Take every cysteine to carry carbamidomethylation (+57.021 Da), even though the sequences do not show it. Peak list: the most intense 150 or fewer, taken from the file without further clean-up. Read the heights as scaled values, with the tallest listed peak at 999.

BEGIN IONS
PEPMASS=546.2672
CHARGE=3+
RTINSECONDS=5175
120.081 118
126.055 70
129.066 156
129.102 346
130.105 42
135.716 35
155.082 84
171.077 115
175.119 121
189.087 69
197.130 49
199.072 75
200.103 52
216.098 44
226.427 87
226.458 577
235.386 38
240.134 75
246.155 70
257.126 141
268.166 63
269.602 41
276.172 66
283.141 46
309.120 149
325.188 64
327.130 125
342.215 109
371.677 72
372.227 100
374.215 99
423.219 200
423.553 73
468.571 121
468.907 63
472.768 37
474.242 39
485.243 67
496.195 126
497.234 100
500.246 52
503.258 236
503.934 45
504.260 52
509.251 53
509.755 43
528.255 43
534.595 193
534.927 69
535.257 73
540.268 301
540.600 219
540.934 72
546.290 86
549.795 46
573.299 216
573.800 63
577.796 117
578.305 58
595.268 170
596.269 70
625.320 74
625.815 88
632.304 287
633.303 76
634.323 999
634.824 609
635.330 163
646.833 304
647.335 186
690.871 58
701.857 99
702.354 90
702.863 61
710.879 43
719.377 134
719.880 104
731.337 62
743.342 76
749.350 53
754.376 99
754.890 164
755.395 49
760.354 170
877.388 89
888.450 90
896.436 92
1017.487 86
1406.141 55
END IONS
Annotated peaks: 175.119 -> y1+, 246.155 -> y2+, 374.215 -> y3+, 503.258 -> y4+, 632.304 -> y5+, 760.354 -> y6+, 888.450 -> y7+, 1017.487 -> y8+, 509.251 -> y8++, 573.299 -> y9++, 646.833 -> y10++, 474.242 -> y11+++, 754.376 -> y12++, 749.350 -> b6+, 485.243 -> y4-H2O+, 743.342 -> y6-NH3+, 371.677 -> y6-H2O++, 500.246 -> y8-H2O++, 701.857 -> y11-H2O++, 199.072 -> b2-H2O+, 327.130 -> b3-H2O+, 731.337 -> b6-H2O+, 189.087 -> a2+, 540.268 -> precursor-H2O+++, 120.081 -> immonium F, 504.260 -> y4+ isotope, 509.755 -> y8++ isotope, 540.600 -> precursor-H2O+++ isotope, 540.934 -> precursor-H2O+++ 2nd isotope, 573.800 -> y9++ isotope, 633.303 -> y5+ isotope, 647.335 -> y10++ isotope, 702.354 -> y11-H2O++ isotope
Sequences that fit:
1) ESQFKEKQEEQAR: high, 99%
PTMs: none
Precursor mass error: -3.4 ppm
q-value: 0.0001
Protein's organism: Homo sapiens
Order not shown by the fragments: none

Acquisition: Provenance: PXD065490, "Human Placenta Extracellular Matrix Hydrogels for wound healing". The sample derives from Homo sapiens. Sample conditions: material: decellularized placental extracellular matrix. Protease used: trypsin. The spectra were recorded on Orbitrap Exploris 480.